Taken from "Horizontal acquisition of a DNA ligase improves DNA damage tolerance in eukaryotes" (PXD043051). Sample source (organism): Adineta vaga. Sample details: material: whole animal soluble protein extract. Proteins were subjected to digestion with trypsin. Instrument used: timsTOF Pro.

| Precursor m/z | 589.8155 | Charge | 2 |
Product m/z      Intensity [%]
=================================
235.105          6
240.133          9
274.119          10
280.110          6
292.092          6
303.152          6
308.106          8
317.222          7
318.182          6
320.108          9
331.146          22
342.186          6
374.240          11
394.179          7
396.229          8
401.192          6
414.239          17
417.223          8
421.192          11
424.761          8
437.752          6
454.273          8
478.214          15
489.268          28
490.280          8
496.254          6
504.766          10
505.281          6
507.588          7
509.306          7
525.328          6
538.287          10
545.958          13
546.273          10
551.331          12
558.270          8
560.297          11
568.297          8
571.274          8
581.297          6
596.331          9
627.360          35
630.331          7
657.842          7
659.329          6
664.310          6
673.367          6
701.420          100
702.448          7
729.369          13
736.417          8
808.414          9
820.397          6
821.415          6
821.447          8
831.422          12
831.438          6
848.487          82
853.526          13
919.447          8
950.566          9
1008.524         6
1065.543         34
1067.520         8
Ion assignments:
ion	m/z
y3	317.22
y4	374.24
y5	489.27
y7	701.42
y8	848.49
y9	1008.52
y9²⁺	504.77
y10	1065.54
b3	331.15
b4	478.21
b9	919.45
y9-NH3²⁺	496.25
a3	303.15
prec-NH3²⁺	581.30
int. C[+57.0215]F	308.11
int. C[+57.0215]FL	421.19
Candidate sequences: {"LGC[+57.0215]FLVDGGIK": "99%"}
Modifications: carbamidomethylation on C3; Molecular formula: C53H87N13O15S; Error: -0.1 ppm; Cleavages seen: 8 of 10; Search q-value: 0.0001; Residues whose order the peaks leave open: L5-V6, I10-K11